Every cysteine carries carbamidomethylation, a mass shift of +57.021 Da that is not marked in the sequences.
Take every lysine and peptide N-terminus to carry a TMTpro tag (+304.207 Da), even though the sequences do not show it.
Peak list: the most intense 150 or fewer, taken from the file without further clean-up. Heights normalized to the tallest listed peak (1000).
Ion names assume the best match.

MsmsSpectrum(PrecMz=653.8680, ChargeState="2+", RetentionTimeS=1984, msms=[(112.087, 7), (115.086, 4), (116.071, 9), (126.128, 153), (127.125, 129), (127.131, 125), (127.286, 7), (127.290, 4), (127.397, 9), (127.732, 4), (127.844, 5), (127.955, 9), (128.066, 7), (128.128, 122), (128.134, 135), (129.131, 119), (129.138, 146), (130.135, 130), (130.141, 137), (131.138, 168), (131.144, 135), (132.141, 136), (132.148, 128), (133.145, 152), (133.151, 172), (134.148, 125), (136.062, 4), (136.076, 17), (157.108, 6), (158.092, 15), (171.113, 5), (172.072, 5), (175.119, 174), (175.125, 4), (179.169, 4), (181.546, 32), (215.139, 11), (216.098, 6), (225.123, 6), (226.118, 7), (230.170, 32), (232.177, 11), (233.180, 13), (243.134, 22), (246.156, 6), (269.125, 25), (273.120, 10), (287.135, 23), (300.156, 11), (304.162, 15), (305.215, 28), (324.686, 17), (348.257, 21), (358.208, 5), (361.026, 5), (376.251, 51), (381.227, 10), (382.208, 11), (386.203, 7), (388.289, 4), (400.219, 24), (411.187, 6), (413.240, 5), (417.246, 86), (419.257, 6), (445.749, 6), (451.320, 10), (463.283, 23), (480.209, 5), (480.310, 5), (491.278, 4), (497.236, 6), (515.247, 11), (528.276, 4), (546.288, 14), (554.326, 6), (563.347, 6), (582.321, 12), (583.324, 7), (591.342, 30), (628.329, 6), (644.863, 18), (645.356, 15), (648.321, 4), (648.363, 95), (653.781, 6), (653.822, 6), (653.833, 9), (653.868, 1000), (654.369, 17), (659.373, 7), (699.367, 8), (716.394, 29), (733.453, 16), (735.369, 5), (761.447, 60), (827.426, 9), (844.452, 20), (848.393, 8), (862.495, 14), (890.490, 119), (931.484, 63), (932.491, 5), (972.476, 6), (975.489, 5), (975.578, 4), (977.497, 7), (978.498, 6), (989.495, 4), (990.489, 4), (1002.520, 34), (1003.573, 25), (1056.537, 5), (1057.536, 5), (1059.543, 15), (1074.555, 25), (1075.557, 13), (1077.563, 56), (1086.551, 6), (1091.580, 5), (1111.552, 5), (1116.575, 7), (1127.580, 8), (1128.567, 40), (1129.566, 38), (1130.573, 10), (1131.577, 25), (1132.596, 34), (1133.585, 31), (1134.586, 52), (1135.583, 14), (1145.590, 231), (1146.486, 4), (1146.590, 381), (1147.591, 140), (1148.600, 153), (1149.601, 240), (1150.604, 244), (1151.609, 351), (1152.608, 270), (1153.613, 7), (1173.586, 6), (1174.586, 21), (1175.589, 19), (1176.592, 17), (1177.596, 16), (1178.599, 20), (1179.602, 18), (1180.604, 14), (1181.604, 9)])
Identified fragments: y1 +R = 175.119 | y2 +E = 304.162 | y3 +L = 417.246 | y4 +E = 546.288 | y5 +L = 659.373 | y6 +G = 716.394 | y7 +Q = 844.452 | y8 +S = 931.484 | b1 +A = 376.251 | b2 +S = 463.283 | b3 +Q = 591.342 | b4 +G = 648.363 | b5 +L = 761.447 | b6 +E = 890.490 | b7 +L = 1003.573 | y1-H2O = 157.108 | y1-NH3 = 158.092 | y2-NH3 = 287.135 | y3-NH3 = 400.219 | y4-H2O = 528.276 | y6-NH3 = 699.367 | y7-NH3 = 827.426 | a1 = 348.257 | a3 = 563.347 | a5 = 733.453 | a6 = 862.495 | a7 = 975.578 | precursor-H2O²⁺ = 644.863 | precursor-NH3²⁺ = 645.356 | precursor²⁺ = 653.868 | int(SQG) = 273.120 | int(GLE) = 300.156 | int(SQGL) = 386.203 | int(GLEL) = 413.240 | imm(R-NH3) = 112.087 | intact tag = 305.215 | reporter ion = 126.128 | reporter ion = 127.125 | reporter ion = 127.131 | reporter ion = 128.128 | reporter ion = 128.134 | reporter ion = 129.131 | reporter ion = 129.138 | reporter ion = 130.135 | reporter ion = 130.141 | reporter ion = 131.138 | reporter ion = 131.144 | reporter ion = 132.141 | reporter ion = 132.148 | reporter ion = 133.145 | reporter ion = 133.151 | reporter ion = 134.148 | precursor²⁺ M+1 = 654.369 | y8 M+1 = 932.491
Peptide: ASQGLELER - 99%
Chemical formula: C49[13C]7H96N14[15N]2O19
Taxon: Mus musculus
Measured neutral mass: 1305.721 Da
Stretches of unproven order: none

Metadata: The specimen is from Mus musculus. Experimental condition: material: cerebellum; tmt mix: wild type and Fmr1 knockout. Peptides were generated by digestion with trypsin. Instrument used: Orbitrap Eclipse. Fragmentation used: HCD.